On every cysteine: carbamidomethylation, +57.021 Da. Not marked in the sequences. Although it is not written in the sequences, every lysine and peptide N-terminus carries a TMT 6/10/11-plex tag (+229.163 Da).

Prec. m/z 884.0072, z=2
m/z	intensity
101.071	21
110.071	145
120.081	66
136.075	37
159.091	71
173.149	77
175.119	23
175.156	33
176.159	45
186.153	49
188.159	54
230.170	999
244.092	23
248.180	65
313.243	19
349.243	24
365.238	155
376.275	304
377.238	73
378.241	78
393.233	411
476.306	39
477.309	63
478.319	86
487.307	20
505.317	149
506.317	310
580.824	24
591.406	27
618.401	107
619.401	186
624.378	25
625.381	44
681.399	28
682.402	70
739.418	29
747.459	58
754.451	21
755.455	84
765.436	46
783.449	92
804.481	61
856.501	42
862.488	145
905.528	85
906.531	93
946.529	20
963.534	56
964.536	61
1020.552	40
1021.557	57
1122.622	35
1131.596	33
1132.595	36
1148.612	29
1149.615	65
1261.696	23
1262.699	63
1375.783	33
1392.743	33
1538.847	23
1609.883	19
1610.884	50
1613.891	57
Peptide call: YLLQDTWLEK
Assignment confidence: confident, 99%
Modifications: only the fixed ones | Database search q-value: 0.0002 | Taxon: Mus musculus | Measured neutral mass: 1766.000 Da | Order not shown by the fragments: none
Peak assignments: y1 (376.275), y2 (505.317), y3 (618.401), y4 (804.481), y5 (905.528), y6 (1020.552), y7 (1148.612), y8 (1261.696), b1 (393.233), b2 (506.317), b3 (619.401), b4 (747.459), b5 (862.488), b6 (963.534), b7 (1149.615), b8 (1262.699), y2-H2O (487.307), b7-H2O (1131.596), b7-NH3 (1132.595), a1 (365.238), a2 (478.319), a3 (591.406), QD internal (244.092), Imm-Q (101.071), Imm-Y (136.075), Imm-W (159.091), cleaved tag (230.170), y5 13C (906.531), b6 13C (964.536)

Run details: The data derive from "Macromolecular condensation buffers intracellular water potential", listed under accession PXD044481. The sample under study is from Mus musculus. Enzyme: trypsin. Instrument: Q Exactive, HCD.